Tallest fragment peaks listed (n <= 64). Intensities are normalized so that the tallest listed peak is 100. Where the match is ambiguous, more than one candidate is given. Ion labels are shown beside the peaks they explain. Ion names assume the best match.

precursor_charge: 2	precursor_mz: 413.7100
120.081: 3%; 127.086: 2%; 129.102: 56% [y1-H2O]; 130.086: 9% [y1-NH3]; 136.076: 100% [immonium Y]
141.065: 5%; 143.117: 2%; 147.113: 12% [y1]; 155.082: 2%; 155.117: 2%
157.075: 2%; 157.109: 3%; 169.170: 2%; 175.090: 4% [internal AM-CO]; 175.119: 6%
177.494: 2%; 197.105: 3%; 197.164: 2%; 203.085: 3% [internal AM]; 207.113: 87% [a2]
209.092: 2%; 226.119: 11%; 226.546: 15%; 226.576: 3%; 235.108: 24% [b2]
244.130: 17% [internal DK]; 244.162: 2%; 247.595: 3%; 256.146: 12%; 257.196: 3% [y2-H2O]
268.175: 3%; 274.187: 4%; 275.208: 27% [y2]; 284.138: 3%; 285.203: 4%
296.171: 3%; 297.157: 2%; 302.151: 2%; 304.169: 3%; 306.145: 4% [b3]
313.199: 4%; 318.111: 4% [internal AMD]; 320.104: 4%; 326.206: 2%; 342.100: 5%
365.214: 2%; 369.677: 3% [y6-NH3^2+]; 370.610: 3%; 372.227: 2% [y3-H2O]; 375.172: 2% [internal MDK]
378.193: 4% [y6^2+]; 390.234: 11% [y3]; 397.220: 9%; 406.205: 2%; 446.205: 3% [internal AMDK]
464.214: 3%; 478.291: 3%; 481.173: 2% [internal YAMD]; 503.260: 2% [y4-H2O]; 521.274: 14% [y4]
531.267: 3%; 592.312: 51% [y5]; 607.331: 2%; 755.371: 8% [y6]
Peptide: AYAMDKK
How sure: 99%
Formula: C36H59N9O11S
Calculated mass: 825.4055 Da
Matched intensity: 75%
Bond coverage: 6 of 6
Measured neutral mass: 825.405 Da
Cleavage: one end was not made by the enzyme
Order not fixed by the main ion series: none

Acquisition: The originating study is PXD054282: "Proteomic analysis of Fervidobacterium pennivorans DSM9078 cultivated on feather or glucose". Species of origin: Fervidobacterium pennivorans DSM 9078. Sample conditions: strain: DSM 9078; genome: CP003260. For digestion, trypsin was used. Analysis was carried out on Orbitrap Exploris 480.